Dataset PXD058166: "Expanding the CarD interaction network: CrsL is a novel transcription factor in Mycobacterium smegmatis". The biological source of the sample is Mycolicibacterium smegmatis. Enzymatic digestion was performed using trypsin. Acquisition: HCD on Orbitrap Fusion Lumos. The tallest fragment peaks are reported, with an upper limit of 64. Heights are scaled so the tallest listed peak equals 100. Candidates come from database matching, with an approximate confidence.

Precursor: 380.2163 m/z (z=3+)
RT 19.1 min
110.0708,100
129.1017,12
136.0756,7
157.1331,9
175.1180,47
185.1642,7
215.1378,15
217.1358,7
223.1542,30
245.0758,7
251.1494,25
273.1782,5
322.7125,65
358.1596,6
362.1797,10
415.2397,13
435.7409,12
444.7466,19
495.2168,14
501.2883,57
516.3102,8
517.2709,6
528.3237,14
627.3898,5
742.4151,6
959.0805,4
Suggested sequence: HLEDVLTRR
Assignment confidence: 99%
Next best: none close
Modified residues: none | Formula: C48H83N17O15 | Theoretical neutral mass: 1137.6255 Da | Precursor mass error: +1.4 ppm | Intensity explained: 88% | Backbone bonds with an ion: 5 of 8 | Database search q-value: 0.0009 | Precursor neutral mass: 1137.627 Da | Residues the ladder does not order: E3-D4, L6-R8
Matched peaks:
| m/z | ion |
|---|---|
| 110.0708 | imm(H) |
| 175.1180 | y1 |
| 215.1378 | int. LT |
| 223.1542 | a2 |
| 245.0758 | int. ED |
| 251.1494 | b2 |
| 273.1782 | y4^2 |
| 322.7125 | y5^2 |
| 358.1596 | int. LED |
| 362.1797 | b3-H2O |
| 415.2397 | y3-NH3 |
| 435.7409 | y7-H2O^2 |
| 444.7466 | y7^2 |
| 495.2168 | b4 |
| 501.2883 | y8^2 |
| 528.3237 | y4-NH3 |
| 627.3898 | y5-NH3 |
| 742.4151 | y6-NH3 |